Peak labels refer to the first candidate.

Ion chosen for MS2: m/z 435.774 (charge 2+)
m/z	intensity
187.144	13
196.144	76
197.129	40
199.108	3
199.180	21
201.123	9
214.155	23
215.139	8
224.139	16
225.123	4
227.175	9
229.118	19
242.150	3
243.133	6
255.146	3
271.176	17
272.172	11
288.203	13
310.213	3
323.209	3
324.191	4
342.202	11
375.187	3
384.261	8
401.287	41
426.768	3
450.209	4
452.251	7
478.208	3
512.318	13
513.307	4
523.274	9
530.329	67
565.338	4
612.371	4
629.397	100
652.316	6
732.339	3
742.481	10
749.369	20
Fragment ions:
- y_2 +LR, 288.203
- y_3 +L, 401.287
- y_4 +E, 530.329
- y_5 +V, 629.397
- y_6 +I, 742.481
- b_2 +QI, 242.150
- y_2-17, 271.176
- y_3-17, 384.261
- y_4-18, 512.318
- y_4-17, 513.307
- y_5-17, 612.371
- b_2-18, 224.139
- b_2-17, 225.123
- b_3-18, 323.209
- b_3-17, 324.191
- b_4-18, 452.251
- b_5-18, 565.338
- a_2, 214.155
- prec-18^2, 426.768
- internal-LL-28, 199.180
- internal-VE-28, 201.123
- internal-EL-28, 215.139
- internal-LL, 227.175
- internal-VE, 229.118
- internal-EL, 243.133
- internal-IVE, 342.202
Ranking:
1. QIVELLR (0.98)
Mods: none
Formula: C39H71N11O11
Theoretical neutral mass: 869.5335 Da
Measured neutral mass: 869.533 Da
Order taken from the database: L6-R7

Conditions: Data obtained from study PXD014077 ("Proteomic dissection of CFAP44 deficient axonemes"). Sample from Leishmania mexicana MHOM/GT/2001/U1103. Sample details: strain: MHOM/GT/2001/U1103 Cas9 T7; material: flagellar skeletons (axonemes) of promastigotes; genotype: parental (Cas9 T7); extract: detergent- and salt-insoluble flagellar skeleton fraction. Digestion of the proteins employed trypsin. Instrument and fragmentation method: Q Exactive, HCD.